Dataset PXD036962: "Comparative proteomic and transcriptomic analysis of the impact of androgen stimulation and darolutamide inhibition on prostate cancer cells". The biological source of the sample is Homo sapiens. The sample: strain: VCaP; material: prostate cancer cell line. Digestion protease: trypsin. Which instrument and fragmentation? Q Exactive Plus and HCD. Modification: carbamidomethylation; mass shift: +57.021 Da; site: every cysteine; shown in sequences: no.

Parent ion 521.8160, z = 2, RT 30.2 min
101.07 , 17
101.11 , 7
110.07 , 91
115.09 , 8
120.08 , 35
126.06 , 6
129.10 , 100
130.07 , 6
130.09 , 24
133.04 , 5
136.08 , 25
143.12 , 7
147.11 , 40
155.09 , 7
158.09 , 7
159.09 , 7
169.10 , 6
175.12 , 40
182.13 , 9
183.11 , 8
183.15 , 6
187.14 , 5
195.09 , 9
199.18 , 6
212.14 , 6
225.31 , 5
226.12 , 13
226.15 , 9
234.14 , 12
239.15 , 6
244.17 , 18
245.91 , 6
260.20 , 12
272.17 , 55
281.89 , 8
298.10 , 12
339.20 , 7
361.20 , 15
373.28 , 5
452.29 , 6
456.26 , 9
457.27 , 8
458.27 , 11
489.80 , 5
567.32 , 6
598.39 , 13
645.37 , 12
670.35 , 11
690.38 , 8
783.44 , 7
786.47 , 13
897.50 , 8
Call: KQTSPQLLK [very strong]
Modified residues: none
Chemical formula: C46H83N13O14
Monoisotopic mass: 1041.6182 Da
Mass error: -0.8 ppm
From protein: Probable E3 ubiquitin-protein ligase HERC4 (HERC4, Q5GLZ8)
Precursor neutral mass: 1041.617 Da
Order taken from the database: K1-Q2, T3-S4, P5-Q6
Identified fragments: 101.07 -> immonium Q | 101.11 -> a1 | 129.10 -> y1-H2O | 130.09 -> y1-NH3 | 147.11 -> y1 | 239.15 -> b2-H2O | 260.20 -> y2 | 373.28 -> y3 | 598.39 -> y5 | 670.35 -> b6 | 783.44 -> b7 | 786.47 -> y7 | 897.50 -> y8-NH3